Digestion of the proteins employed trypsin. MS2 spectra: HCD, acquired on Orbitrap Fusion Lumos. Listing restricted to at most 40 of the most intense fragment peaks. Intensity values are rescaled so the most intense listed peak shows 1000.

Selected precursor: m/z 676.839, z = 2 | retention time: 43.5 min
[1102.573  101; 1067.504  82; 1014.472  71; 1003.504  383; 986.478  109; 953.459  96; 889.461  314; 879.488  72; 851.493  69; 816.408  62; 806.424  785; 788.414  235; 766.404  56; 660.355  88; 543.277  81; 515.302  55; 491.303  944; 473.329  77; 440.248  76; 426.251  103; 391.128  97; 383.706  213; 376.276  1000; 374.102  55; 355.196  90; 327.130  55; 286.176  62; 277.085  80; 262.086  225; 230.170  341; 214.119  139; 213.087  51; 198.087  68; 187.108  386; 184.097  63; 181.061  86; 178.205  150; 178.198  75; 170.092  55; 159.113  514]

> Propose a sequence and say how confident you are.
{"SVVNM(ox)EWDK(tmt)": "99%"}

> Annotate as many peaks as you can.
376.276 = y1, 491.303 = y2, 806.424 = y4, 953.459 = y5, 1067.504 = y6, 187.108 = b2, 286.176 = b3, 660.355 = y3-NH3, 788.414 = y4-H2O, 889.461 = y5-CH4SO, 1003.504 = y6-CH4SO, 1102.573 = y7-CH4SO, 159.113 = a2, 214.119 = int VN, 262.086 = int NM(ox), 277.085 = int M(ox)E, 391.128 = int NM(ox)E, 230.170 = whole tag

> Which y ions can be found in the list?
y1, y2, y4, y5 and y6.

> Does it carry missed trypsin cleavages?
Missed cleavages: none.

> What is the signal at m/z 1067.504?
Peak m/z 1067.504 -> y6: the last 6 residues (NMEWDK), charge 1+.